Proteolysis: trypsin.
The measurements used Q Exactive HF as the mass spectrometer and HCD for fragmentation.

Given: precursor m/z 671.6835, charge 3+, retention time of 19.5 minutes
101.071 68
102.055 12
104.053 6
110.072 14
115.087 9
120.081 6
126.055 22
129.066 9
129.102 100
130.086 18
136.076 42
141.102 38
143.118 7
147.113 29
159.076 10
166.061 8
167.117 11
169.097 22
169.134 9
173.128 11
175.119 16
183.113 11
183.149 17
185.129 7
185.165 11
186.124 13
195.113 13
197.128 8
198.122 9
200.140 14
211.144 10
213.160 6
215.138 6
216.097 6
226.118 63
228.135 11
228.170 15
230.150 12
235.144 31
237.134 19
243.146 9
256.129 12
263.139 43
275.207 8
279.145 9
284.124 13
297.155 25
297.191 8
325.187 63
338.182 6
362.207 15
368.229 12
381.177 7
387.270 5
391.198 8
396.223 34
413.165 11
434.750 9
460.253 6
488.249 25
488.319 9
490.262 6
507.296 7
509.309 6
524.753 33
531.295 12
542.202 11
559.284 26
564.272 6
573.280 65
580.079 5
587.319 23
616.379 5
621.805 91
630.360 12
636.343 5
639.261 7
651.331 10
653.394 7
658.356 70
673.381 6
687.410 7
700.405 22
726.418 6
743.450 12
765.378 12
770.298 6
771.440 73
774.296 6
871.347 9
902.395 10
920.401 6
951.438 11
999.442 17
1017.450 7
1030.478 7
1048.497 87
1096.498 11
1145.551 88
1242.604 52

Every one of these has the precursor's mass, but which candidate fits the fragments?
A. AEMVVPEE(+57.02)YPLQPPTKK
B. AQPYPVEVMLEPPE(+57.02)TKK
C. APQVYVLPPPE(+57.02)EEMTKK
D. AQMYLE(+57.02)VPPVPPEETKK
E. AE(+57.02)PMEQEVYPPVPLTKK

Answer: C

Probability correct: 0.85
Peaks accounted for: {"imm. Q": 101.07, "imm. E": 102.06, "imm. M": 104.05, "y1-H2O": 129.10, "y1-NH3": 130.09, "imm. Y": 136.08, "a2": 141.10, "y1": 147.11, "int(PP-CO)": 167.12, "b2": 169.10, "int(LP-CO)": 183.15, "int(VL-CO)": 185.17, "int(PP)": 195.11, "int(PQ-CO)": 198.12, "int(QV-CO)": 200.14, "int(LP)": 211.14, "int(VL)": 213.16, "int(PQ)": 226.12, "int(QV)": 228.14, "int(TK)": 230.15, "int(VY-CO)": 235.14, "int(PE(+57.02)-CO)": 256.13, "int(VY)": 263.14, "y2": 275.21, "b3-H2O": 279.15, "int(PE(+57.02))": 284.12, "b3": 297.16, "int(PQV)": 325.19, "int(VYV)": 362.21, "a4": 368.23, "int(PPE(+57.02))": 381.18, "int(QVY)": 391.20, "b4": 396.22, "int(PE(+57.02)E)": 413.17, "int(PQVY)": 488.25, "y4": 507.30, "y8^2": 524.75, "a5": 531.30, "b5": 559.28, "y9-H2O^2": 564.27, "y9^2": 573.28, "int(PQVYV)": 587.32, "y10^2": 621.81, "a6": 630.36, "y5": 636.34, "int(PPE(+57.02)EE)": 639.26, "b6": 658.36, "int(PQVYVL)": 700.41, "a7": 743.45, "y6": 765.38, "int(PPE(+57.02)EEM)": 770.30, "b7": 771.44, "int(PE(+57.02)EEMT)": 774.30, "y7": 951.44, "y8-H2O": 1030.48, "y8": 1048.50, "y9": 1145.55, "y10": 1242.60}